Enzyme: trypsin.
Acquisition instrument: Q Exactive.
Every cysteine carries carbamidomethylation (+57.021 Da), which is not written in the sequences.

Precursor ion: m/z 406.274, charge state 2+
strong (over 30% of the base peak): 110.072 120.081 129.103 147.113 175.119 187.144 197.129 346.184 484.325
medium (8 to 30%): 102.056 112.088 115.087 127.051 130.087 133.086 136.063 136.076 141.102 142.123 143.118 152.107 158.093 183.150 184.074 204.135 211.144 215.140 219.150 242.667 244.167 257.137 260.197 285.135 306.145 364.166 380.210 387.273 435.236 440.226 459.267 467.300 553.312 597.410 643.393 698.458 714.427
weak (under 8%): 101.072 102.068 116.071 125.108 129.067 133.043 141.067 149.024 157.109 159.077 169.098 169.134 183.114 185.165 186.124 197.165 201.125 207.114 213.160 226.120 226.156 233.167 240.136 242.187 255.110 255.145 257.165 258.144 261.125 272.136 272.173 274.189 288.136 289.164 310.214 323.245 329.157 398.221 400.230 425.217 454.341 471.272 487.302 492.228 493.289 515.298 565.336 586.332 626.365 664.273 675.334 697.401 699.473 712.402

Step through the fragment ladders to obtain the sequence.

Neutral mass 810.533 Da (precursor m/z 406.274, 2+).

The y series goes from the C-terminus, and its starting value is water plus a proton (19.018):
y1 175.119: +156.101 = R
y2 274.189: +99.070 = V
y3 387.273: +113.084 = L/I
y4 484.325: +97.052 = P
y5 597.410: +113.085 = L/I
y6 698.458: +101.048 = T
What is left from the last y ion to MH+: 113.08 = L/I

Assigned peptide LTIPLVR, theoretical mass 810.533 Da. The mass differences alone cannot distinguish L from I.

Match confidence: 99%
Assignments: y1 +R = 175.12, y2 +V = 274.19, y3 +L = 387.27, y4 +P = 484.33, y4 2+ = 242.67, y5 +I = 597.41, y6 +T = 698.46, b2 +LT = 215.14, y1-H2O = 157.11, y1-NH3 = 158.09, y2-NH3 = 257.17, y4-NH3 = 467.30, b2-H2O = 197.13, b3-H2O = 310.21, a2 = 187.14, immonium R-NH3 = 112.09